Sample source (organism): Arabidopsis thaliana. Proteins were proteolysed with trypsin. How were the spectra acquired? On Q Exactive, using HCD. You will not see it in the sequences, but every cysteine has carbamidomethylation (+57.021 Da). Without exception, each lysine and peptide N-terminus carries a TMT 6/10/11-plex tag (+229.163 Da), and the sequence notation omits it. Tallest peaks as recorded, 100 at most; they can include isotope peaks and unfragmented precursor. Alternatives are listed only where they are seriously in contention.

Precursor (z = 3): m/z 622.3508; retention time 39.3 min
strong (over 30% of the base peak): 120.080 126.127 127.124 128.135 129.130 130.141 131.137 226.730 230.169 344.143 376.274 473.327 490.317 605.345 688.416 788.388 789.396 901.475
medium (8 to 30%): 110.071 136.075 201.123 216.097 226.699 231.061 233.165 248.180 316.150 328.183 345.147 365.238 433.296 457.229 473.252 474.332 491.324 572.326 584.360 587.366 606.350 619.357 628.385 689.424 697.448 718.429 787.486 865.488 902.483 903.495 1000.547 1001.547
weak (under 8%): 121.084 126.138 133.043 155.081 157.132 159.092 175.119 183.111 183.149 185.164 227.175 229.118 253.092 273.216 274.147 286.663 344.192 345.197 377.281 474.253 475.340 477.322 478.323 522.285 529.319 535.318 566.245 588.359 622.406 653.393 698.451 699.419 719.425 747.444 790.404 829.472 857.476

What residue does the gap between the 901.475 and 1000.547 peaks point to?
The observed gap, 99.072, agrees with the residue mass of valine (V), 99.068.

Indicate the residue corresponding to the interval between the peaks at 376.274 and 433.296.
Observed 57.022, residue mass 57.021, matched to glycine (G).

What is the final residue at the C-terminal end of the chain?
K (lysine).

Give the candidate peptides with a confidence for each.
{"DQVTDLVFLDGGK": "confident, 99%"}

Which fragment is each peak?
- 788.388: b5
- 120.080: imm. F
- 127.124: tag reporter
- 126.127: tag reporter
- 376.274: y1
- 230.169: whole tag
- 129.130: tag reporter
- 901.475: b6
- 131.137: tag reporter
- 128.135: tag reporter
- 605.345: y4
- 130.141: tag reporter
- 490.317: y3
- 789.396: b5 13C
- 902.483: b6 13C
- 1000.547: b7
- 473.252: b2
- 718.429: y5
- 1001.547: b7 13C
- 572.326: b3
- 606.350: y4 13C
- 491.324: y3 13C
- 316.150: internal-VTD
- 328.183: internal-DLV
- 201.123: internal-VT
- 433.296: y2
- 865.488: y6
- 903.495: b6 13C2
- 121.084: imm. F 13C
- 719.425: y5 13C
- 229.118: internal-DL
- 474.253: b2 13C
- 790.404: b5 13C2
- 183.111: internal-VT-H2O
- 377.281: y1 13C

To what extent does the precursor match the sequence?
Theoretical m/z = 622.3522, thus error = -2.3 ppm.

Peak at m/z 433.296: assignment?
The signal at m/z 433.296 is annotated y2: the last 2 residues (GK), charge 1+.